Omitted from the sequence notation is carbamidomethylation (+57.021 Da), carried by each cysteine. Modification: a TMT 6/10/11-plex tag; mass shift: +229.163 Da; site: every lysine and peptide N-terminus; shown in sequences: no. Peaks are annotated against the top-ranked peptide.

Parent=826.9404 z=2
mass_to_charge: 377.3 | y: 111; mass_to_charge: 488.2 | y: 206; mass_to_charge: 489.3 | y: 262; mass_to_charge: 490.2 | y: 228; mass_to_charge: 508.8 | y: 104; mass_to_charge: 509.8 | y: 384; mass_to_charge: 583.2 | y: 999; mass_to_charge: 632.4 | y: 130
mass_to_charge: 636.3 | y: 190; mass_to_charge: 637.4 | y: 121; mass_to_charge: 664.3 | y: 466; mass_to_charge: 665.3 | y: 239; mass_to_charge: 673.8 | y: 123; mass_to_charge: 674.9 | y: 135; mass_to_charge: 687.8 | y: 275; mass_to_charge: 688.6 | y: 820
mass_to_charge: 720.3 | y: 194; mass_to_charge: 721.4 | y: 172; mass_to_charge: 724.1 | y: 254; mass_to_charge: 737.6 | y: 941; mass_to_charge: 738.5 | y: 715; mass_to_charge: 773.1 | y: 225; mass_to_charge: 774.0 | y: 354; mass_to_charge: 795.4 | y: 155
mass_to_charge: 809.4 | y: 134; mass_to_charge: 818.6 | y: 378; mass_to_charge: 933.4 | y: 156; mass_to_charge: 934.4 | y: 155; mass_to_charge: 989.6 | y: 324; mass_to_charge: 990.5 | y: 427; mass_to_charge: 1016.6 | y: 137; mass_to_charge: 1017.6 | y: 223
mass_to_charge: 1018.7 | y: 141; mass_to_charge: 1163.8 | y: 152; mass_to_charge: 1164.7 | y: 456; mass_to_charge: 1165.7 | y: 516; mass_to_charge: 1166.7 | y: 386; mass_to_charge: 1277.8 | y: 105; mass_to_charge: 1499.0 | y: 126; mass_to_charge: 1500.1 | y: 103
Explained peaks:
b1+	377.3
a4+	636.3
b4+	664.3
b4+ isotope	665.3
y4+	720.3
b7+	933.4
y7+	989.6
b9+	1163.8
b10+	1277.8
Peptide: FSAEPGN[Deamidated]VMNK - medium, 70%

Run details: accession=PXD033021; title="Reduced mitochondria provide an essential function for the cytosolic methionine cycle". The sample material stems from Paratrimastix pyriformis. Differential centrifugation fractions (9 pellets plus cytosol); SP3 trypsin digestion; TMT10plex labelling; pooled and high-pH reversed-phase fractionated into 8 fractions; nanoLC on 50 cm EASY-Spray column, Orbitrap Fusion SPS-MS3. Recorded for this sample: material: cells; tmt channels: differential centrifugation subcellular fractions (LOPIT). Protease for the digest: trypsin. Which instrument and fragmentation? Orbitrap Fusion and CID. Expect fragment mass errors of up to 0.5 m/z.